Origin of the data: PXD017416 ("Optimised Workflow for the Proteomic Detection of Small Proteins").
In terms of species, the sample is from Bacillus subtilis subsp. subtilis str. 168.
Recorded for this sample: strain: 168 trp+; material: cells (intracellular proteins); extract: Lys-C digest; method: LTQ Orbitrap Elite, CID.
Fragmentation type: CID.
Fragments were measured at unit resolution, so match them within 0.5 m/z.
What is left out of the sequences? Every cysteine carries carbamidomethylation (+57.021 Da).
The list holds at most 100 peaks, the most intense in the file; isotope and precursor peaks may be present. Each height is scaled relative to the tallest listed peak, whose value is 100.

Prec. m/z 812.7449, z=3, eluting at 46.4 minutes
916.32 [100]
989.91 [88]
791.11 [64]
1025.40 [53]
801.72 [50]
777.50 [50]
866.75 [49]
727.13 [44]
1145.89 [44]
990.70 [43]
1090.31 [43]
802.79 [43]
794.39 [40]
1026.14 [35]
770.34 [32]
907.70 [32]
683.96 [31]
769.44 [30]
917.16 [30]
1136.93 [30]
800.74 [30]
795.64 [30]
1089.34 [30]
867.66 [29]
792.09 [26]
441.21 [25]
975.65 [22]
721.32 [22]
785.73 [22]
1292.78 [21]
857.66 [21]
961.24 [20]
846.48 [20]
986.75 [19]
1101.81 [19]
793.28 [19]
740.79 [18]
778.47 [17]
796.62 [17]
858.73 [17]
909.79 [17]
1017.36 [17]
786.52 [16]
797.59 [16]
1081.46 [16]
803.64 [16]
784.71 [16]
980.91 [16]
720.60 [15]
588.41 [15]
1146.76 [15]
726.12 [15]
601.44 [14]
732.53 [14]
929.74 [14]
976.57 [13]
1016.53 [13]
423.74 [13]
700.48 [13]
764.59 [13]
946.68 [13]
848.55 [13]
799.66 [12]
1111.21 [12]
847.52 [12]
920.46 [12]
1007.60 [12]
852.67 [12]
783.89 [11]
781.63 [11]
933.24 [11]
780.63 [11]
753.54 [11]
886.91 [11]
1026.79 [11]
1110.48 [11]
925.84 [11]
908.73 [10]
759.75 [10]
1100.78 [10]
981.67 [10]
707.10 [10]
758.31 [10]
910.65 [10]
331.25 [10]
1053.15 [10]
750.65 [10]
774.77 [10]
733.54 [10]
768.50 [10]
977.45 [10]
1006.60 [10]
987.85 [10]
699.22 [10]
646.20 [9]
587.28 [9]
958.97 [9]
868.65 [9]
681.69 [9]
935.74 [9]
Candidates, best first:
1. EEQ(+0.98)AFVEGRVTTLENMIRNAK	speculative
2. EEQAFVEGRVTTLEN(+0.98)MIRNAK	speculative
3. EEQAFVEGR(+0.98)VTTLENMIRNAK	speculative
Peak identities for the leading candidate: 916.32 y16++, 989.91 y17++, 1025.40 y18++, 801.72 y14++, 866.75 y15++, 727.13 y19+++, 1145.89 b20++, 683.96 y18+++, 441.21 b4-H2O+, 975.65 y8+, 846.48 y7+, 601.44 y5+, 732.53 y6+, 976.57 y8+ isotope, 847.52 y7+ isotope, 1053.15 b18++